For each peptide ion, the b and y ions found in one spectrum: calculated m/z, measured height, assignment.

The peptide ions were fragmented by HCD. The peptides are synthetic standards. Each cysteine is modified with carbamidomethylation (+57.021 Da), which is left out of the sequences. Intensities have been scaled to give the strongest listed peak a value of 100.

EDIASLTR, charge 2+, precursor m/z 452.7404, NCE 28
175.119:5 [y1] 238.645:1 [y4^2] 245.077:24 [b2] 274.164:2 [y5^2]
276.167:13 [y2] 330.706:2 [y6^2] 358.161:5 [b3] 389.251:21 [y3]
429.198:1 [b4] 476.283:85 [y4] 516.230:1 [b5] 547.320:100 [y5]
660.404:23 [y6] 775.431:5 [y7]

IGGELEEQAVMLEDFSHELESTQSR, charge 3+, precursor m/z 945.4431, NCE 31
171.113:18 [b2] 175.119:8 [y1] 228.134:27 [b3] 262.151:7 [y2]
354.170:3 [y6^2] 357.177:100 [b4] 390.210:6 [y3] 470.261:15 [b5]
491.257:8 [y4] 543.762:14 [y9^2] 578.289:36 [y5] 587.278:8 [y10^2]
599.304:14 [b6] 660.813:11 [y11^2] 707.332:23 [y6] 718.326:14 [y12^2]
728.346:8 [b7] 782.847:17 [y13^2] 820.416:30 [y7] 839.389:31 [y14^2]
856.405:8 [b8] 904.910:65 [y15^2] 927.442:8 [b9] 949.458:27 [y8]
954.444:52 [y16^2] 989.962:63 [y17^2] 1026.510:7 [b10] 1053.992:32 [y18^2]
1086.517:21 [y9] 1118.513:50 [y19^2] 1173.549:20 [y10] 1183.034:48 [y20^2]
1239.576:23 [y21^2] 1304.098:2 [y22^2] 1320.618:14 [y11] 1330.605:2 [b24^2]
1332.608:4 [y23^2] 1361.119:14 [y24^2] 1399.677:1 [b13] 1435.645:14 [y12]
1564.687:16 [y13] 1677.771:10 [y14] 1808.812:9 [y15] 1907.880:2 [y16]

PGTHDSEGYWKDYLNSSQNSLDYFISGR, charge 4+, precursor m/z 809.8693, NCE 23
155.081:1 [b2] 175.119:3 [y1] 232.140:13 [y2] 256.129:1 [b3]
290.166:2 [y5^2] 319.172:43 [y3] 362.648:2 [b7^2] 371.698:5 [y6^2]
393.188:2 [b4] 429.211:1 [y7^2] 432.257:43 [y4] 472.691:3 [b9^2]
485.753:2 [y8^2] 508.215:6 [b5] 565.731:2 [b10^2] 579.325:56 [y5]
586.291:3 [y10^2] 588.594:4 [b15^3] 617.604:6 [b16^3] 629.778:4 [b11^2]
646.615:3 [b17^3] 650.320:5 [y11^2] 687.291:4 [b12^2] 689.301:4 [b18^3]
693.836:1 [y12^2] 724.290:4 [b7] 727.315:11 [b19^3] 742.388:48 [y6]
756.326:50 [b20^3] 768.823:8 [b13^2] 781.311:3 [b8] 794.374:2 [y14^2]
825.365:23 [b14^2] 832.363:9 [b22^3] 857.415:100 [y7] 882.387:27 [b15^2]
886.717:1 [b23^3] 925.903:19 [b16^2] 935.740:1 [b24^3] 944.374:6 [b9]
969.419:18 [b17^2] 970.499:32 [y8] 1033.448:27 [b18^2] 1057.531:21 [y9]
1090.469:14 [b19^2] 1130.454:7 [b10] 1133.985:13 [b20^2] 1171.574:22 [y10]
1190.527:3 [b21^2] 1248.041:21 [b22^2] 1299.633:3 [y11] 1329.573:5 [b23^2]
1403.107:4 [b24^2]

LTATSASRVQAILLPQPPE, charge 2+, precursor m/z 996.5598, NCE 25
245.113:8 [y2] 342.166:100 [y3] 543.799:2 [b11^2] 567.277:21 [y5]
600.341:4 [b12^2] 656.883:3 [b13^2] 680.361:7 [y6] 713.425:1 [b14^2]
788.426:1 [b8] 793.445:1 [y7] 874.507:1 [b17^2] 887.495:1 [b9]
1015.553:2 [b10] 1086.590:3 [b11] 1199.674:8 [b12] 1312.758:11 [b13]
1425.842:44 [b14] 1650.954:30 [b16]

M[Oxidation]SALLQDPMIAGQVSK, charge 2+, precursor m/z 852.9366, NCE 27
147.113:15 [y1] 234.145:17 [y2] 235.075:54 [b2] 306.112:66 [b3]
333.213:6 [y3] 419.196:53 [b4] 518.293:24 [y5] 532.280:21 [b5]
589.330:36 [y6] 660.339:16 [b6] 702.414:7 [y7] 775.365:19 [b7]
930.508:100 [y9] 1045.535:72 [y10] 1173.593:71 [y11] 1286.677:68 [y12]
1399.761:24 [y13]

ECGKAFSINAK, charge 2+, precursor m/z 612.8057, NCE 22
147.113:29 [y1] 218.150:24 [y2] 290.081:52 [b2] 332.193:25 [y3]
347.102:10 [b3] 439.758:3 [y8^2] 445.277:10 [y4] 468.269:19 [y9^2]
475.197:15 [b4] 504.234:5 [b9^2] 532.309:37 [y5] 539.753:12 [b10^2]
546.234:23 [b5] 548.284:100 [y10^2] 679.377:56 [y6] 693.302:17 [b6]
750.414:91 [y7] 780.334:3 [b7] 878.509:11 [y8] 893.419:11 [b8]
935.531:57 [y9] 1007.461:6 [b9] 1078.499:16 [b10]

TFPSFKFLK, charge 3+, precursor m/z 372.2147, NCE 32
147.113:70 [y1] 249.123:18 [b2] 260.197:29 [y2] 341.718:3 [y5^2]
385.234:10 [y6^2] 407.265:62 [y3] 433.760:63 [y7^2] 507.295:2 [y8^2]
535.360:27 [y4] 682.429:36 [y5] 769.461:100 [y6] 866.513:7 [y7]

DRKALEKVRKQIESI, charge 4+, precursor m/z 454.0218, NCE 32
132.102:64 [y1] 200.619:1 [b3^2] 219.134:33 [y2] 236.137:3 [b4^2]
272.135:3 [b2] 292.679:5 [b5^2] 357.201:3 [b6^2] 400.230:6 [b3]
408.923:2 [b10^3] 421.248:34 [b7^2] 448.273:1 [y11^3] 451.609:15 [b11^3]
470.782:6 [b8^2] 471.952:1 [y12^3] 486.795:1 [y8^2] 489.304:28 [b12^3]
532.318:53 [b13^3] 548.833:3 [b9^2] 550.843:2 [y9^2] 561.328:100 [b14^3]
584.352:5 [b5] 612.880:3 [b10^2] 615.364:3 [y10^2] 671.906:1 [y11^2]
676.910:9 [b11^2] 713.394:7 [b6] 733.452:4 [b12^2] 797.973:2 [b13^2]
841.489:3 [b7]

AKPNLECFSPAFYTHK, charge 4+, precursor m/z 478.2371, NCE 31
147.113:18 [y1] 200.139:31 [b2] 256.134:6 [y6^3] 284.172:28 [y2]
297.192:5 [b3] 327.184:2 [b6^2] 383.698:1 [y6^2] 385.219:30 [y3]
411.235:18 [b4] 432.224:77 [y7^2] 475.740:23 [y8^2] 524.319:24 [b5]
548.283:33 [y4] 549.274:13 [y9^2] 629.290:12 [y10^2] 653.362:10 [b6]
695.351:48 [y5] 766.388:40 [y6] 813.392:8 [b7] 863.441:100 [y7]
950.473:47 [y8] 960.461:2 [b8] 1097.542:8 [y9]

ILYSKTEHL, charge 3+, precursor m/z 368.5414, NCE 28
132.102:7 [y1] 227.175:10 [b2] 269.161:36 [y2] 314.177:9 [y5^2]
357.693:22 [y6^2] 398.203:10 [y3] 439.224:81 [y7^2] 486.761:7 [b8^2]
495.766:40 [y8^2] 499.251:32 [y4] 627.346:29 [y5] 714.378:100 [y6]
877.441:24 [y7]

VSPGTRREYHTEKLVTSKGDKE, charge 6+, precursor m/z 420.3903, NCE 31
148.060:82 [y1] 187.108:34 [b2] 224.606:2 [y4^2] 276.155:45 [y2]
288.653:13 [y5^2] 326.182:3 [y9^3] 332.169:11 [y6^2] 368.880:6 [y10^3]
382.693:30 [y7^2] 391.182:9 [y3] 395.204:4 [b10^3] 432.227:24 [y8^2]
445.577:14 [y12^3] 448.204:100 [y4] 488.769:13 [y9^2] 491.263:10 [y13^3]
552.294:15 [b14^3] 552.817:14 [y10^2] 576.299:29 [y5] 592.302:6 [b10^2]
617.338:25 [y11^2] 663.331:29 [y6] 726.382:7 [y18^3] 764.378:32 [y7]
863.447:8 [y8] 976.531:6 [y9]